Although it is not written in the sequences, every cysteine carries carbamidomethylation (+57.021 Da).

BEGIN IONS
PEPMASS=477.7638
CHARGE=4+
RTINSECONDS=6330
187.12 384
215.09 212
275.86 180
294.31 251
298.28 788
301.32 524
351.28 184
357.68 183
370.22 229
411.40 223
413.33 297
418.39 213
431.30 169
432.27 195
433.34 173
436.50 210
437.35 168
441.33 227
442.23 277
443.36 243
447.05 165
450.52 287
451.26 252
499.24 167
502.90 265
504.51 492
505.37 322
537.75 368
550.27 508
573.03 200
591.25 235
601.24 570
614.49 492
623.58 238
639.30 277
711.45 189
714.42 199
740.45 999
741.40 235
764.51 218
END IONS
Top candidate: HNVLHLWPFTIHDLR[Label:13C(6)15N(4)]
Probability: 99%
Elemental formula: C84[13C]6H132N22[15N]4O20 | Calculated mass: 1907.0194 Da | Precursor error: +3.5 ppm | Bonds covered: 8 of 14 | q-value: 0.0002 | Protein's organism: Homo sapiens
Interpreted peaks: 298.28 (y2), 413.33 (y3), 550.27 (y4), 275.86 (y4²⁺), 764.51 (y6), 351.28 (b3), 601.24 (b5), 301.32 (b5²⁺), 714.42 (b6), 357.68 (b6²⁺), 573.03 (b9²⁺), 623.58 (b10²⁺), 537.75 (b13³⁺), 614.49 (b10-H2O²⁺)

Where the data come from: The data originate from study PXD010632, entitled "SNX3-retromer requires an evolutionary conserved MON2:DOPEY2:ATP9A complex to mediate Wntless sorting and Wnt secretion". Species sampled: Homo sapiens. The sample: strain: RPE-1; material: cell lysate; extract: GFP nanotrap immunoprecipitation; silac channels: GFP (light), GFP-SNX3 (medium), GFP-SNX12 (heavy). The digest was prepared with trypsin. Measured on LTQ Orbitrap Velos (CID). Fragments were measured at unit resolution, so match them within 0.5 m/z.